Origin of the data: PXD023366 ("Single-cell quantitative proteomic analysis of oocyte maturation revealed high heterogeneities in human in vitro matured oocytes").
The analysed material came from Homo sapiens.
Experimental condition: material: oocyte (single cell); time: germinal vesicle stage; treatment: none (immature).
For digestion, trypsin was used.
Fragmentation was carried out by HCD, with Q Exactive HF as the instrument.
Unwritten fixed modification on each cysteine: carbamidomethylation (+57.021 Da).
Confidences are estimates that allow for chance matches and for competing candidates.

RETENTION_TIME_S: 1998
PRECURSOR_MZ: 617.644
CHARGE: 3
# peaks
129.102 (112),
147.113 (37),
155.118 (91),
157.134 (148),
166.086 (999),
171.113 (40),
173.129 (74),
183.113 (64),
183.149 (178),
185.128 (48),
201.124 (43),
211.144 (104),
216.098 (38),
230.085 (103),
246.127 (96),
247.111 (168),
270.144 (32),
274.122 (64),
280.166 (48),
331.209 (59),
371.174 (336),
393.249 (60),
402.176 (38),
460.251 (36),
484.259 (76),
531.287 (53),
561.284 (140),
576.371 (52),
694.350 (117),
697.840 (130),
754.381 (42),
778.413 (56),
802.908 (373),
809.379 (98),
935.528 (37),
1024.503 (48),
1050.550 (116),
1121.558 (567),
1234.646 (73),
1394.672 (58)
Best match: VM[Oxidation]PICLPSKDYAEVGR
Est. probability: 99%
Calculated monoisotopic mass: 1849.9066 Da; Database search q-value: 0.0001; Order not shown by the fragments: V1-M2, S8-K9, V14-R16
What each peak is: b(2)-CH4SO at 183.11, b(2) at 247.11, b(3)-CH4SO at 280.17, y(3) at 331.21, int. PIC at 371.17, b(4)-CH4SO at 393.25, y(4) at 460.25, int. PICL at 484.26, y(5) at 531.29, y(10)++ at 561.28, y(6) at 694.35, y(12)++ at 697.84, y(13)++ at 754.38, y(14)++ at 802.91, y(7) at 809.38, y(9) at 1024.50, y(10) at 1121.56, y(11) at 1234.65, y(12) at 1394.67